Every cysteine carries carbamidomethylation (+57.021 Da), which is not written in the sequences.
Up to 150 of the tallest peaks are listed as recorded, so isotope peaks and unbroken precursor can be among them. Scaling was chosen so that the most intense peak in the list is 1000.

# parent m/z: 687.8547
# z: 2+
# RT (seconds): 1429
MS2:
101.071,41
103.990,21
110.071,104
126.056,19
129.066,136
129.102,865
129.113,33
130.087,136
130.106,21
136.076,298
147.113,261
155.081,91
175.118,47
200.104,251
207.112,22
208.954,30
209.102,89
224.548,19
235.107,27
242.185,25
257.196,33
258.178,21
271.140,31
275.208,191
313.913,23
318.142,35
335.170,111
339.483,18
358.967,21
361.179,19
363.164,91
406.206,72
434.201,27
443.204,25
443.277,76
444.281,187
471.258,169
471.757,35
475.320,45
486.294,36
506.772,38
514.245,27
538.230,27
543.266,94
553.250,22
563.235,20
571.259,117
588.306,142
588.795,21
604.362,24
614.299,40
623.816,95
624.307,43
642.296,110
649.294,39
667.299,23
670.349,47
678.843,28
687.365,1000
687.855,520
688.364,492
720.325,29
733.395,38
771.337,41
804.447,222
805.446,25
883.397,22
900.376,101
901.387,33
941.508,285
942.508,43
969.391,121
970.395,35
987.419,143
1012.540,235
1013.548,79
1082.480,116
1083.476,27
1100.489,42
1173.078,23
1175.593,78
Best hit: GAAYAHAEESIKK
ID confidence: 0.99
Formula: C60H95N17O20
Protein match: 2-hydroxyacyl-CoA lyase 1 (HACL1, Q9UJ83)
Taxon: Homo sapiens
Fragment annotation:
ion	m/z
y1-H2O	129.102
parent^2	687.855
imm Y	136.076
y8	941.508
y1	147.113
b3	200.104
y9	1012.540
y7	804.447
y2	275.208
y8^2	471.258
b10	987.419
y10^2	588.306
b2	129.066
y1-NH3	130.087
b10-H2O	969.391
b6	571.259
b11-H2O	1082.480
a4	335.170
b7	642.296
imm H	110.071
b9	900.376
y11^2	623.816
a6	543.266
b4	363.164
int AH	209.102
y9 13C	1013.548
y10	1175.593
a5	406.206
y4	475.320
y8 13C	942.508
b11	1100.489
b8	771.337
a2	101.071
a7	614.299
y9^2	506.772
y6	733.395
b10-H2O 13C	970.395
y8^2 13C	471.757
y2-H2O	257.196
b9 13C	901.387
parent-H2O^2	678.843
b5	434.201
int AY	235.107
b11-H2O 13C	1083.476
y7 13C	805.446
int AYAH	443.204
int IK	242.185
y5	604.362
int AY-CO	207.112
b6-H2O	553.250
y2-NH3	258.178
y1-H2O 13C	130.106

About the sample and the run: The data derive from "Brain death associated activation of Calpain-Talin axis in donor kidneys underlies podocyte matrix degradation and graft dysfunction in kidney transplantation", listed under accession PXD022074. The sample was sourced from Homo sapiens. Sample conditions: run type: fraction series; material: kidney cortex biopsy, pooled; fraction: gel slice 12. Proteolysis: trypsin. Instrument for these spectra: Q Exactive HF.